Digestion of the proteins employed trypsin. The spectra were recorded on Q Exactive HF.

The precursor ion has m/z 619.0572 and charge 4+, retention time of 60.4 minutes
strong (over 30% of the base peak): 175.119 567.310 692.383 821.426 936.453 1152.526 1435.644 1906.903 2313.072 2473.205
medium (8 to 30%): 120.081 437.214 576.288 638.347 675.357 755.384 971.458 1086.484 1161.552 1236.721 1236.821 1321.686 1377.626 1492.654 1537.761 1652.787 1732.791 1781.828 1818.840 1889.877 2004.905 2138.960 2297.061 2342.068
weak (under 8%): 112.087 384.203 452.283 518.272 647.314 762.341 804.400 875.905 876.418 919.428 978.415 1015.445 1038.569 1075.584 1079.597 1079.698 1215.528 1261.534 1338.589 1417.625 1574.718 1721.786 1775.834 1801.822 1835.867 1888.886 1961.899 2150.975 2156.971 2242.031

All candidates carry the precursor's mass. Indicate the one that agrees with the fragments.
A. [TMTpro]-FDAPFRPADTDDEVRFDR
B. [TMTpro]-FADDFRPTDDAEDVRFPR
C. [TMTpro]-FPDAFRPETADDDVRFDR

A, namely [TMTpro]-FDAPFRPADTDDEVRFDR.

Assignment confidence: 0.99
Fragment assignments:
- immonium R-NH3, 112.09
- immonium F, 120.08
- y1, 175.12
- y3, 437.21
- b1, 452.28
- int VRFD, 518.27
- b2, 567.31
- y4-NH3, 576.29
- b3, 638.35
- y5-NH3, 675.36
- y5, 692.38
- y6-NH3, 804.40
- y6, 821.43
- y7-NH3, 919.43
- y7, 936.45
- b6, 1038.57
- y9, 1152.53
- b9, 1321.69
- y11, 1338.59
- y12-H2O, 1417.63
- y12, 1435.64
- b11, 1537.76
- y13-NH3, 1574.72
- b12, 1652.79
- y14-NH3, 1721.79
- b13, 1781.83
- y15-NH3, 1818.84
- y15, 1835.87
- y16-H2O, 1888.89
- y16-NH3, 1889.88
- y16, 1906.90
- y17-NH3, 2004.91
- prec, 2473.21